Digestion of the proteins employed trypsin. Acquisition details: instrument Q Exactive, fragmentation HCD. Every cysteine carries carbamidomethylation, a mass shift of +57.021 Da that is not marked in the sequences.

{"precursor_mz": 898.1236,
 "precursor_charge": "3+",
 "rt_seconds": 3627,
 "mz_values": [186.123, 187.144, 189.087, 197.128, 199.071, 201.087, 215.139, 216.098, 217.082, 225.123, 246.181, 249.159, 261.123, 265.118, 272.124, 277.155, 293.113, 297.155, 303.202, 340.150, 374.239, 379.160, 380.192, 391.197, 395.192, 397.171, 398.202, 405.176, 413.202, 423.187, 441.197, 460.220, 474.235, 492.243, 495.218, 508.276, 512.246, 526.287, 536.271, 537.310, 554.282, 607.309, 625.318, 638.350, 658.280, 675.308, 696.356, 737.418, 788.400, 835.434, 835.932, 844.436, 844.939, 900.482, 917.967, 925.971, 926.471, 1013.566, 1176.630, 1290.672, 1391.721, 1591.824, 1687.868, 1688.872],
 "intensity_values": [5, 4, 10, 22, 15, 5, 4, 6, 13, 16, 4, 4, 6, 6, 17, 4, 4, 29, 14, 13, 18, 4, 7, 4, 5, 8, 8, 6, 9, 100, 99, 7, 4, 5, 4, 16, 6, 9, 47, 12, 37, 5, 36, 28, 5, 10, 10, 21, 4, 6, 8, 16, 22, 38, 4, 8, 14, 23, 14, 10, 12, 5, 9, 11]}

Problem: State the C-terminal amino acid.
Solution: K (lysine).

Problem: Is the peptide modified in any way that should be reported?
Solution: No modifications to list.

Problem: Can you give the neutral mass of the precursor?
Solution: Computed: 2691.349 Da. Method: (m/z − 1.00728) × 3.

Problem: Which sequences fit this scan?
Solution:
1. QIDTLAAEYPAQTNYLYVTYAGVK: high

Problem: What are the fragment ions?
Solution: 246.181 -> y2, 303.202 -> y3, 374.239 -> y4, 638.350 -> y6, 737.418 -> y7, 900.482 -> y8, 1013.566 -> y9, 1176.630 -> y10, 1290.672 -> y11, 1391.721 -> y12, 1687.868 -> y15, 844.436 -> y15(2+), 925.971 -> y16(2+), 835.434 -> y15-H2O(2+), 835.932 -> y15-NH3(2+), 225.123 -> b2-NH3, 340.150 -> b3-NH3, 441.197 -> b4-NH3, 554.282 -> b5-NH3, 625.318 -> b6-NH3, 187.144 -> int. TL-CO, 189.087 -> int. DT-CO, 197.128 -> int. TL-H2O, 199.071 -> int. DT-H2O, 201.087 -> int. AE, 215.139 -> int. TL, 216.098 -> int. TN, 217.082 -> int. DT, 249.159 -> int. YL-CO, 261.123 -> int. YP, 265.118 -> int. TY, 272.124 -> int. AAE, 277.155 -> int. YL, 293.113 -> int. EY, 297.155 -> int. PAQ, 379.160 -> int. TNY, 391.197 -> int. NYL, 398.202 -> int. PAQT, 460.220 -> int. YPAQ, 492.243 -> int. TNYL, 512.246 -> int. PAQTN, 675.308 -> int. PAQTNY, 844.939 -> y15(2+) 13C, 926.471 -> y16(2+) 13C, 1688.872 -> y15 13C